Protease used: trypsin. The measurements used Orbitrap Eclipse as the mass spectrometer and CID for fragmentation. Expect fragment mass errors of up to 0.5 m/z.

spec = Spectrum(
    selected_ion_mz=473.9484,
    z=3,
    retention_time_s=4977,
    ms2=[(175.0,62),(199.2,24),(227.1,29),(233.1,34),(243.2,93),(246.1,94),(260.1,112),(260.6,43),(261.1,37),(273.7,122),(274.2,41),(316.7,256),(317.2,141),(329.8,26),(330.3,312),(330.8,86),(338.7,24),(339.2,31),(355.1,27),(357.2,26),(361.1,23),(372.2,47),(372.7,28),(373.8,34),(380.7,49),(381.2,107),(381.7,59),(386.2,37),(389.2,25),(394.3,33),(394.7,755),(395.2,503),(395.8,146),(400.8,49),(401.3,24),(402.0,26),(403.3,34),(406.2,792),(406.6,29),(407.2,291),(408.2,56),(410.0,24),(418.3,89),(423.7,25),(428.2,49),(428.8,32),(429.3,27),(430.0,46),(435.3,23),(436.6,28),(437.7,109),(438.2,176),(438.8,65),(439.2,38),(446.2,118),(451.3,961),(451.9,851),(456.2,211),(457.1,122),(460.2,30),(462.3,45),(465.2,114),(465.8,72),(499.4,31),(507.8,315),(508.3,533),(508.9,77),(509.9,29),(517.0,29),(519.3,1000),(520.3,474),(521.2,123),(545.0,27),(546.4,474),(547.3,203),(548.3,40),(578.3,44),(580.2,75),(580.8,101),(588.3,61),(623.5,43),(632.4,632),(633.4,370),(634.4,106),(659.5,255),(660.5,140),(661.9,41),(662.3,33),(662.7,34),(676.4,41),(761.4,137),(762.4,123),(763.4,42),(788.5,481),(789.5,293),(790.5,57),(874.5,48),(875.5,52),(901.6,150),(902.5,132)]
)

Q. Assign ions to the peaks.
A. y2 at 246.1, y3 at 406.2, y4 at 519.3, y4++ at 260.1, y5 at 632.4, y5++ at 316.7, y6 at 761.4, y6++ at 381.2, y7 at 874.5, y7++ at 438.2, b1 at 418.3, b2 at 546.4, b3 at 659.5, b4 at 788.5, b4++ at 394.7, b5 at 901.6, b5++ at 451.3, b6++ at 508.3, y3-NH3 at 389.2, b2 iso1 at 547.3, b3 iso1 at 660.5, b4 iso1 at 789.5

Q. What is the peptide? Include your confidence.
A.
#1 (tmtpro)-LQLELIC(cam)AR, confident, 99%

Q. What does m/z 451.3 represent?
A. m/z 451.3 is due to b5++, that is, the first 5 residues (LQLEL), charge 2+.

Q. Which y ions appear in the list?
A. y2, y3, y4, y5, y6 and y7.